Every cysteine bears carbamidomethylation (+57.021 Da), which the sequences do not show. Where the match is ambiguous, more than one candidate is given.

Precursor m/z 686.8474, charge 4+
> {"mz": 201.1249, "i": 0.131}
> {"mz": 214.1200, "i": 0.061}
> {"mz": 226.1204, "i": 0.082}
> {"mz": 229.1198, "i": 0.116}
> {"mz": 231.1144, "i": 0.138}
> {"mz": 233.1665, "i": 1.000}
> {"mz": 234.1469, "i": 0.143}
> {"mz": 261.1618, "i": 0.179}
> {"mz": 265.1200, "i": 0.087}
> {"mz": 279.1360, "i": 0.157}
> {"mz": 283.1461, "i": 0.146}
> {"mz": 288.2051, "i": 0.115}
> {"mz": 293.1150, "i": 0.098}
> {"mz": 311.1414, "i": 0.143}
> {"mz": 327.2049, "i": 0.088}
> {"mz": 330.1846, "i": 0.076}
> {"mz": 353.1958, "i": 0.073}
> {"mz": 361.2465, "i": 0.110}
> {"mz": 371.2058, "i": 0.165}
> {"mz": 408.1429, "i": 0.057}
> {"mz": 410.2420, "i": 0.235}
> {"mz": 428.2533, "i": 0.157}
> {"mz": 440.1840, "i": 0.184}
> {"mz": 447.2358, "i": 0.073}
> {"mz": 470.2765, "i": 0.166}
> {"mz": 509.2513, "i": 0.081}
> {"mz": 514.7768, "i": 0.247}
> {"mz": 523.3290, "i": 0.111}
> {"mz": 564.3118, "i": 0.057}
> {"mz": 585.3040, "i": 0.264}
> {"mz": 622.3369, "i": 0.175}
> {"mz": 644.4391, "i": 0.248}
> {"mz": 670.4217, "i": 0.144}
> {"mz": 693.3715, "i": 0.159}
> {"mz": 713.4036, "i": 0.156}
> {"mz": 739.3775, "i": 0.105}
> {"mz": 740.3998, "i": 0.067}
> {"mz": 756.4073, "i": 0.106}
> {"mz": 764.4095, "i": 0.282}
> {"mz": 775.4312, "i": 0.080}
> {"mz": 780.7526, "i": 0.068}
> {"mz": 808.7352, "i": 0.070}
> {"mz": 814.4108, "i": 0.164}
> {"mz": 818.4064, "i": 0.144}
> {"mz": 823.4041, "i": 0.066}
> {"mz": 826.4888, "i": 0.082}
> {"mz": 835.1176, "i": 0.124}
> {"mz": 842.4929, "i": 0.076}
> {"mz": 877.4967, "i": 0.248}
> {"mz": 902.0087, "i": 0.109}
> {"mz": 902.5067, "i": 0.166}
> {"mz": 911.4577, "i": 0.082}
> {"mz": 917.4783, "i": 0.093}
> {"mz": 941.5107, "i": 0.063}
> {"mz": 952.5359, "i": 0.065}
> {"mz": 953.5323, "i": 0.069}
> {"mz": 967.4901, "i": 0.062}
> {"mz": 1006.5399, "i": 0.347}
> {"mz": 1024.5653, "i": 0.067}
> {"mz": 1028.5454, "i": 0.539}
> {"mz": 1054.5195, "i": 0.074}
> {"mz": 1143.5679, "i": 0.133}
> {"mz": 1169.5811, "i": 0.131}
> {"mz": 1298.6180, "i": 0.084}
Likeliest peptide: no reliable match

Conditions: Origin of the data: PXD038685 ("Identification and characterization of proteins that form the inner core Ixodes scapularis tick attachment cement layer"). The study's record names Ixodes scapularis and Oryctolagus cuniculus. The study identifies proteins forming the inner core layer of Ixodes scapularis attachment cement, aiming to find targets whose disruption would prevent tick feeding. Cement was isolated by laser-capture microdissection from cryosections of rabbit skin biopsies at sites where adult female ticks had been attached for 6 h or 24 h, and proteins were identified by LC-MS/MS, with unfed tick mouthparts used for comparison. Conditions of this sample: extract: urea protein extract, trypsin digest. enzyme=trypsin. Analysis was carried out on Q Exactive HF.